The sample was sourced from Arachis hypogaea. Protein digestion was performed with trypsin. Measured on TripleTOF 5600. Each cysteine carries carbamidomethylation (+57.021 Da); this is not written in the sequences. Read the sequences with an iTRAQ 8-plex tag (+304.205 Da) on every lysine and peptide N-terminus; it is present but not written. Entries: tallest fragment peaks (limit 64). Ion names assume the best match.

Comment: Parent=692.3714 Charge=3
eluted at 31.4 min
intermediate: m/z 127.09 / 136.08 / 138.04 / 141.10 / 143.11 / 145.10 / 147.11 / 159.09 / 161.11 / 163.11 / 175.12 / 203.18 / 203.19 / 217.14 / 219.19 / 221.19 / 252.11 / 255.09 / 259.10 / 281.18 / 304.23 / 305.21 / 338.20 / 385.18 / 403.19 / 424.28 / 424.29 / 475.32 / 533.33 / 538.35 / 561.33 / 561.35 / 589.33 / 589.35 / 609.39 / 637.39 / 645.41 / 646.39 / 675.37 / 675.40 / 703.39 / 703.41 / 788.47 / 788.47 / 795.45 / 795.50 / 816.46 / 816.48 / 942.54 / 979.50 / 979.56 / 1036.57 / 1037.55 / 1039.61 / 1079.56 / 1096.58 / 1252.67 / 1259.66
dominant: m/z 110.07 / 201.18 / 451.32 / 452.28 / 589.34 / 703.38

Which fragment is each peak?
110.07,imm. H
136.08,imm. Y
159.09,imm. W
252.11,internal HN
305.21,cleaved tag
403.19,internal PFGT
424.29,a1
451.32,y1
452.28,b1
561.35,a2
589.34,b2
637.39,y2
675.37,a3
703.38,b3
788.47,a4
816.48,b4
942.54,y5
1036.57,b6
1039.61,y6
1259.66,y8

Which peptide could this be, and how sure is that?
FHNIYGPFGTWK, 99%

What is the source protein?
NAD-dependent epimerase/dehydratase domain-containing protein (Ahy_A06g027525, A0A445CNY6), residues 200 to 211; it is shared, with other genes numbering 1.